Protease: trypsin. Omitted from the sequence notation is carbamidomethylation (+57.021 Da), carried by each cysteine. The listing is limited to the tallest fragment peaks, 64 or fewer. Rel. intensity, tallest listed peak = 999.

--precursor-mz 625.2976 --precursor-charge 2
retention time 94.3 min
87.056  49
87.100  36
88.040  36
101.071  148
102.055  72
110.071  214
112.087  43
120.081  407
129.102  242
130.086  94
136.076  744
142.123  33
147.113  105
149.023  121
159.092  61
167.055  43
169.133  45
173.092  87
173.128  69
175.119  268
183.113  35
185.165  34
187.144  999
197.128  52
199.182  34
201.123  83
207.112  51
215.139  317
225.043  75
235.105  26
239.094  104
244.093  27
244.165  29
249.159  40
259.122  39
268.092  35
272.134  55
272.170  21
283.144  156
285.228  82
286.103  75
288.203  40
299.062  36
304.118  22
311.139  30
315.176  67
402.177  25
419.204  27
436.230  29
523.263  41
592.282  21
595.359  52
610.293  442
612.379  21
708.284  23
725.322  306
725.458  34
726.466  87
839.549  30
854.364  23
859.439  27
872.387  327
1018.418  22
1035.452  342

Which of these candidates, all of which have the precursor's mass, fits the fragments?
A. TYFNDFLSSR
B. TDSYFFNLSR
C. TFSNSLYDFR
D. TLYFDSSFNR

TLYFDSSFNR, labeled D.

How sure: almost certain
Peaks accounted for:
87.056: N immonium
88.040: D immonium
112.087: R-NH3 immonium
120.081: F immonium
136.076: Y immonium
175.119: y1
187.144: a2
197.128: b2-H2O
207.112: int. SF-CO
215.139: b2
235.105: int. SF
272.134: y2-NH3
283.144: int. YF-CO
311.139: int. YF
419.204: y3-NH3
436.230: y3
523.263: y4
592.282: y5-H2O
610.293: y5
725.322: y6
872.387: y7
1018.418: y8-NH3
1035.452: y8